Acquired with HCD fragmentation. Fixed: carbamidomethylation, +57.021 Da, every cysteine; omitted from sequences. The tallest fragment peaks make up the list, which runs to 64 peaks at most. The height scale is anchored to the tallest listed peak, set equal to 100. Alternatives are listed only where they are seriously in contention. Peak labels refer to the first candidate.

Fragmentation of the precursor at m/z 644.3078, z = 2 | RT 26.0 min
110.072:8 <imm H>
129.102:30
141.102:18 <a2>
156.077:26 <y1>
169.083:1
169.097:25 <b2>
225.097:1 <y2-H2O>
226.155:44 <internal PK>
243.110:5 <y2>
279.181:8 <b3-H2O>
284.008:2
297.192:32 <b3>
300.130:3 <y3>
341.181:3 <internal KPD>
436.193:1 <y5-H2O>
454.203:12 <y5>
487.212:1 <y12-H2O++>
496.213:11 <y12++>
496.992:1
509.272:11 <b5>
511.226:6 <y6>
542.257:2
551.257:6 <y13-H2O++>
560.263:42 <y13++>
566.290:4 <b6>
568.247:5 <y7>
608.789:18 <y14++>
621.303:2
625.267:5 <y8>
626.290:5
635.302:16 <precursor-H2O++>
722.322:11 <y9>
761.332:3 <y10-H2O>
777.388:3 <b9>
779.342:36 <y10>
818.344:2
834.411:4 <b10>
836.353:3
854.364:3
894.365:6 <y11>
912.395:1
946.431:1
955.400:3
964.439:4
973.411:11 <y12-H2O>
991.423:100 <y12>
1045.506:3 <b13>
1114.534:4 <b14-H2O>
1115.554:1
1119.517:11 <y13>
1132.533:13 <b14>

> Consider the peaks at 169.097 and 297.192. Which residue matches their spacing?
The gap comes to 128.095. The residue that fits is lysine (K), residue mass 128.095.

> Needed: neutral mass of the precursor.
Evaluating 2 × (m/z − 1.00728) gives 1286.601 Da.

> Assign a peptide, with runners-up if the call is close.
#1 APKPDGPGGGPGGSH (confidence 0.99)

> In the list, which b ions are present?
b2, b3, b5, b6, b9, b10, b13 and b14.

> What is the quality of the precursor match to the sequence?
Theoretical m/z 644.3075; mass error +0.5 ppm.

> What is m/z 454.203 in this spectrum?
You are looking at y5 at m/z 454.203, which corresponds to the last 5 residues (PGGSH), charge 1+.

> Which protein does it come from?
RNA-binding protein FUS (FUS, P35637), residues 449 to 463.